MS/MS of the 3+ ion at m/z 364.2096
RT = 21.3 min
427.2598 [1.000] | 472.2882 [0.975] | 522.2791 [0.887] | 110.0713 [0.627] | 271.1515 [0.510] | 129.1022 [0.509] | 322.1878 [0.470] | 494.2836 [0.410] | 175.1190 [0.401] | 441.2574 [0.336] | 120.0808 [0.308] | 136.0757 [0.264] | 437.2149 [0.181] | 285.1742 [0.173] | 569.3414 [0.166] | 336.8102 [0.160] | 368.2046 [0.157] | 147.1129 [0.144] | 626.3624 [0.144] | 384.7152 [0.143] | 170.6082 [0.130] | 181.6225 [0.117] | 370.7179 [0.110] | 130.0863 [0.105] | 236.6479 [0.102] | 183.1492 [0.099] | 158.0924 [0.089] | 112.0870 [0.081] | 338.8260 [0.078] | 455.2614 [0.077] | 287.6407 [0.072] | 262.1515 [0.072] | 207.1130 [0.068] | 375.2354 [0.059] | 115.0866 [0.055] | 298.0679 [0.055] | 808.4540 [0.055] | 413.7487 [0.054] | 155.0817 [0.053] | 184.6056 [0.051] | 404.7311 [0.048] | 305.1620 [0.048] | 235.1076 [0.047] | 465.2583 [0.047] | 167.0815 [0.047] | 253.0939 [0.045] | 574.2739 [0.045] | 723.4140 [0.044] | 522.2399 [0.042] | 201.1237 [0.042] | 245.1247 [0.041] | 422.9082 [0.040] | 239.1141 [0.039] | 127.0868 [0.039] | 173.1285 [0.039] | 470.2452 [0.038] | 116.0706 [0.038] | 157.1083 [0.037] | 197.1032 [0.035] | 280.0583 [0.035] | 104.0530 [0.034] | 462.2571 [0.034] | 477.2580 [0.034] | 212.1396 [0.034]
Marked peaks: 112.0870 = imm R-NH3 | 157.1083 = y1-H2O | 158.0924 = y1-NH3 | 175.1190 = y1 | 184.6056 = b4++ | 197.1032 = b2-NH3 | 236.6479 = y4++ | 245.1247 = y2-NH3 | 262.1515 = y2 | 271.1515 = b3 | 285.1742 = y5++ | 368.2046 = b4 | 375.2354 = y3 | 455.2614 = y4-NH3 | 465.2583 = b5 | 472.2882 = y4 | 494.2836 = a6 | 522.2791 = b6 | 569.3414 = y5 | 626.3624 = y6 | 723.4140 = y7
Best match: RGGPPGPPISR
Est. probability: 99%
Other possibilities: n/a
PTMs: none
Calculated monoisotopic mass: 1089.6043 Da
Precursor mass error: +2.4 ppm
Matched intensity: 43%
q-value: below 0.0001

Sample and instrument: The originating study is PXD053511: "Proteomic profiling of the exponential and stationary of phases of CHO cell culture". Species: Cricetulus griseus. Recorded for this sample: strain: CHO-K1GS (non-antibody producing); material: cell pellet; medium: CD FortiCHO with 4 mM L-glutamine; treatment: cycloheximide before harvest; dose: 100 µg/ml for 5 min; time: 96 h (exponential phase). enzyme=trypsin. How were the spectra acquired? On Orbitrap Eclipse, using HCD.